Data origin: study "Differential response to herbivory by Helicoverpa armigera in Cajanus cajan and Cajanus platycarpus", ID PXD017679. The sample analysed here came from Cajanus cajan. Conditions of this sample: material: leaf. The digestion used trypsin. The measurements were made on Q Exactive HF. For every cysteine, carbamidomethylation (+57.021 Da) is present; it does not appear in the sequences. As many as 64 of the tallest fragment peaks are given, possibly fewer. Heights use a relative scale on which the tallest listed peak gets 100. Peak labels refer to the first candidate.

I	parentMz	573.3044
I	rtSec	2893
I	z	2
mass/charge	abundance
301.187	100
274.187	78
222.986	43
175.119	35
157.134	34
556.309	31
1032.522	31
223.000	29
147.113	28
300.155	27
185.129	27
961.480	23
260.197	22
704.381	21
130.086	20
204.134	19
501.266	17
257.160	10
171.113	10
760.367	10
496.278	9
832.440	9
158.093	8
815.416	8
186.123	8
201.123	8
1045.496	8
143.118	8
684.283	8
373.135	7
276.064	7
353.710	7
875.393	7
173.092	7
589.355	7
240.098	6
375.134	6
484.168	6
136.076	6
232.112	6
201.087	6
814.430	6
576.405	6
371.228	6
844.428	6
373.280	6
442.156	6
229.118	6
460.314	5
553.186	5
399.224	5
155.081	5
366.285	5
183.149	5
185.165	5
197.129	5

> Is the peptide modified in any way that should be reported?
No, nothing to report.

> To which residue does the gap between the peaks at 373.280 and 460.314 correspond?
The two peaks differ by 87.034; this matches serine (S), residue mass 87.032.

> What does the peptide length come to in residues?
Its length is 10 residues.

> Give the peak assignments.
y1 at 147.113; y2 at 260.197; y3 at 373.280; y4 at 460.314; y5 at 589.355; y6 at 704.381; y7 at 832.440; y8 at 961.480; y9 at 1032.522; b2 at 185.129; y1-NH3 at 130.086; y7-H2O at 814.430; y7-NH3 at 815.416; a2 at 157.134; EQD internal at 373.135

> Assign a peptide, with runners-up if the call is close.
LAEQDESILK [0.99]
Likely also present: VGLDCVAEPGK, charge 2, m/z 572.79; its peaks: y2 at 204.134; y3 at 301.187; y5 at 501.266; y7 at 760.367; y8 at 875.393; y10 at 1045.496